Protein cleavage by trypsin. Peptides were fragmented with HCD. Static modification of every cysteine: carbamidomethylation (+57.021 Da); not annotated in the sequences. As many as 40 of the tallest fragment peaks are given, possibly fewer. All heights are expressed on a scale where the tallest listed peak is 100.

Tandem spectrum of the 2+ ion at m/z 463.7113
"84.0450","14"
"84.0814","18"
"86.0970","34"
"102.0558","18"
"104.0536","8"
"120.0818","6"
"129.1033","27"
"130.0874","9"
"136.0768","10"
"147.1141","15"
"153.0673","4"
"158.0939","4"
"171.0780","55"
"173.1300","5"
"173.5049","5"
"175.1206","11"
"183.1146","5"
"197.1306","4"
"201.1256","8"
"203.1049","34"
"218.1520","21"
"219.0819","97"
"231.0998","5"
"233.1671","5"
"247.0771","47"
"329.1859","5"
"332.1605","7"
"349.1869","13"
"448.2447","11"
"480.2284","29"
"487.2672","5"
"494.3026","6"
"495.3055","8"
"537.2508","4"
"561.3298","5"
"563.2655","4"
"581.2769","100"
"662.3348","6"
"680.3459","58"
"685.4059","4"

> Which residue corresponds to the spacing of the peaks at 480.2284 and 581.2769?
The residue mass of threonine (T) is 101.0477, which matches the gap of 101.0485.

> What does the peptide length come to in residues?
The peptide has 8 residues.

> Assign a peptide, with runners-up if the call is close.
1) DMVTMSSR (confidence 99%)

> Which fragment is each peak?
104.05  M immonium
158.09  y1-NH3
173.13  int VT-CO
175.12  y1
183.11  int VT-H2O
201.13  int VT
219.08  a2
247.08  b2
332.16  y3-NH3
349.19  y3
480.23  y4
563.27  y5-H2O
581.28  y5
662.33  y6-H2O
680.35  y6

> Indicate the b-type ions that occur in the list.
b2.

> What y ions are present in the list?
y1, y3, y4, y5 and y6.